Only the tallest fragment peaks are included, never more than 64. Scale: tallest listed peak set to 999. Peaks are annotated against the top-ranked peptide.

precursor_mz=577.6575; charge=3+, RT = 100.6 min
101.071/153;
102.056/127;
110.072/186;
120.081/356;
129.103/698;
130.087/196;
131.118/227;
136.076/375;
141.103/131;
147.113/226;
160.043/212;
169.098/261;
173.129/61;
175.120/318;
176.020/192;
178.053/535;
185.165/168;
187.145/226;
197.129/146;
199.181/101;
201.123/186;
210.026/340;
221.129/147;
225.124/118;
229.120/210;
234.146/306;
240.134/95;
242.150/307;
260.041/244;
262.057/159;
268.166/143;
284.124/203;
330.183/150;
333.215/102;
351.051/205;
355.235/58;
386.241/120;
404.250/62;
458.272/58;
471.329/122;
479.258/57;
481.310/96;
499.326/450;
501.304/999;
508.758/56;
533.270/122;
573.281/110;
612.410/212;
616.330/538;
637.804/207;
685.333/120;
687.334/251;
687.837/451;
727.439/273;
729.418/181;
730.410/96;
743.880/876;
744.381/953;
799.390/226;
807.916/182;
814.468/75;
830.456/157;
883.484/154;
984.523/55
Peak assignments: 501.304 -> y(5) | 129.103 -> y(1)-H2O | 616.330 -> y(6) | 499.326 -> b(5) | 242.150 -> y(5)-H2O++ | 234.146 -> y(2) | 727.439 -> b(7) | 169.098 -> b(2)-NH3 | 147.113 -> y(1) | 612.410 -> b(6) | 284.124 -> internal DPA | 130.087 -> y(1)-NH3 | 729.418 -> y(7) | 830.456 -> y(8) | 883.484 -> b(9)-H2O | 268.166 -> internal PAV | 471.329 -> a(5) | 386.241 -> b(4) | 333.215 -> y(3) | 481.310 -> b(5)-H2O | 814.468 -> b(8) | 404.250 -> y(4)
Rank 1: KGSLLIDSSTIDPAVSK [firm]
Modified residues: none | Formula: C75H131N19O27 | Theoretical neutral mass: 1729.9462 Da | Error: +2.6 ppm | Backbone bonds with an ion: 13 of 16 | From protein: 3-hydroxyisobutyrate dehydrogenase, mitochondrial (HIBADH, P31937) | Organism: Homo sapiens | Neutral mass: 1729.951 Da

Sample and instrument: The study's record names Homo sapiens and Mus musculus. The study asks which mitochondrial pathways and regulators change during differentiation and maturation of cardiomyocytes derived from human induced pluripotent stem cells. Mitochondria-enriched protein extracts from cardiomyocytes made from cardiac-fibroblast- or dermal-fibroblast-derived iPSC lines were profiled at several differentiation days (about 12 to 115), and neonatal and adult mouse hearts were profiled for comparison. The sample: material: iPSC-derived cardiomyocytes; time: day 39 of differentiation; extract: mitochondria-enriched protein extract. The sample was digested using trypsin. The mass spectrometer was Q Exactive.